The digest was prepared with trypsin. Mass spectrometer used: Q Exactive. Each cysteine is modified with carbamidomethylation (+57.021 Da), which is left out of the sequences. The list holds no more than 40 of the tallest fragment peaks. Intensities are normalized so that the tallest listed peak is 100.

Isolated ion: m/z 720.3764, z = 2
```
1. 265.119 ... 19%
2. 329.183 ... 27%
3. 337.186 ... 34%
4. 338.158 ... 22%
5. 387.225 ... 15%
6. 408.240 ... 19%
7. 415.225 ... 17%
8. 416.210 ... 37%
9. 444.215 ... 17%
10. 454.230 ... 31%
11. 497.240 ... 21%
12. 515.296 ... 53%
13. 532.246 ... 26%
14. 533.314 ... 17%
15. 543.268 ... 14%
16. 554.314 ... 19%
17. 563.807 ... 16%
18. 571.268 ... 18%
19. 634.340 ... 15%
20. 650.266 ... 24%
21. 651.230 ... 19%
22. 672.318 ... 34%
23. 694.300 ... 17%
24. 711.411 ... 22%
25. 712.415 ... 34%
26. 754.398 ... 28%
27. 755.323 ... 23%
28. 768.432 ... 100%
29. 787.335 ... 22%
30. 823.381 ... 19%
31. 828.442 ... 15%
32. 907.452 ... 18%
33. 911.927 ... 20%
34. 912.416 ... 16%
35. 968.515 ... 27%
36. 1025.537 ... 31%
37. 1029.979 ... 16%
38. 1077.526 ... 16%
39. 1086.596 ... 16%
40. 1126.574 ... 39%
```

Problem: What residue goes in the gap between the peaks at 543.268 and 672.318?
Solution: They sit 129.050 apart, and that matches glutamate (E) (residue mass 129.043).

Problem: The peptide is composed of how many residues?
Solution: It contains 15 residues.

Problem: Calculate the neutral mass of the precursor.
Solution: 1438.738 Da. Working: subtract the proton mass 1.00728 from the m/z, then multiply by 2.

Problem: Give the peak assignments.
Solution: y5 = 515.296, y7 +PV = 711.411, y8 +G = 768.432, y10 +AE = 968.515, y11 +G = 1025.537, y12 +T = 1126.574, y12++ = 563.807, b4 = 415.225, b6 +GA = 543.268, b7 +E = 672.318, b5-H2O = 454.230, b10-H2O = 907.452, a4 = 387.225, int VTGA = 329.183

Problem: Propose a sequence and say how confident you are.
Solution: {"N[Deamidated]VVTGAEGPVPATAR": "very high"}